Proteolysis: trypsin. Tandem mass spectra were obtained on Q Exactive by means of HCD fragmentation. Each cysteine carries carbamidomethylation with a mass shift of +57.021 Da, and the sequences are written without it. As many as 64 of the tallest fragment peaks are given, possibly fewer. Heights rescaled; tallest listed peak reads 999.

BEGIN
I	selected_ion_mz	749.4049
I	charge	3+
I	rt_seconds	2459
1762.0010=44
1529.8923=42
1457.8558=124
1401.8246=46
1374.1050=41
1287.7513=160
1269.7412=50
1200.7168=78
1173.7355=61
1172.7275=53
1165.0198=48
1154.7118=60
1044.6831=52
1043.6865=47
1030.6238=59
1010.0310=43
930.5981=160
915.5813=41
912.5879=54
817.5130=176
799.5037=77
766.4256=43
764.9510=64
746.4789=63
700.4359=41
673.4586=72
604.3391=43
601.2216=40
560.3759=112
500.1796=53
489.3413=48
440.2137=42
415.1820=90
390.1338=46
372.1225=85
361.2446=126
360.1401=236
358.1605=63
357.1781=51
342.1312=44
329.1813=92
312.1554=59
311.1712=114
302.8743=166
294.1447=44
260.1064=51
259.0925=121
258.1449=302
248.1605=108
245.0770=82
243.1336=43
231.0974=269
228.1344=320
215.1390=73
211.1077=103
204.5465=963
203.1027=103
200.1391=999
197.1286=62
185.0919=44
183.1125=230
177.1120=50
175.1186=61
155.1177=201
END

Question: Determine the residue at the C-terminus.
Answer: Lysine, i.e. K.

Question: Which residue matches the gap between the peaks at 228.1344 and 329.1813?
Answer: Here the gap is 101.0469, a match for threonine (T) with its residue mass of 101.0477.

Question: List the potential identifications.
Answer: NLTEEMAGLDEIIAKLTKEK
Estimated probability: 0.99

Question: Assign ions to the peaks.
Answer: 197.1286 internal LT-H2O, 200.1391 a2+, 203.1027 internal TE-CO, 211.1077 b2-NH3+, 215.1390 internal LT, 228.1344 b2+, 231.0974 internal TE, 243.1336 internal EI, 245.0770 internal DE, 258.1449 y2-H2O+, 259.0925 internal EE, 260.1064 internal MAG, 311.1712 b3-H2O+, 312.1554 b3-NH3+, 329.1813 b3+, 342.1312 internal TEE-H2O, 357.1781 internal AGLD, 358.1605 internal LDE, 360.1401 internal TEE, 372.1225 internal EEM-H2O, 390.1338 internal EEM, 415.1820 internal GLDE, 440.2137 b4-H2O+, 746.4789 y6+, 764.9510 y14++, 799.5037 y7-H2O+, 817.5130 y7+, 912.5879 y8-H2O+, 930.5981 y8+, 1010.0310 y18++, 1043.6865 y9+, 1044.6831 y9+ iso1, 1154.7118 y10-H2O+, 1172.7275 y10+, 1173.7355 y10+ iso1, 1269.7412 y11-H2O+, 1287.7513 y11+, 1457.8558 y13+

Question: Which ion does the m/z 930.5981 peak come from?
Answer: At m/z 930.5981: y8+, corresponding to the last 8 residues (IAKLTKEK), charge 1+.

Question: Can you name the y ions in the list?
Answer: y6, y7, y8, y9, y10, y11, y13, y14 and y18.

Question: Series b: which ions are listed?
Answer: b2 and b3.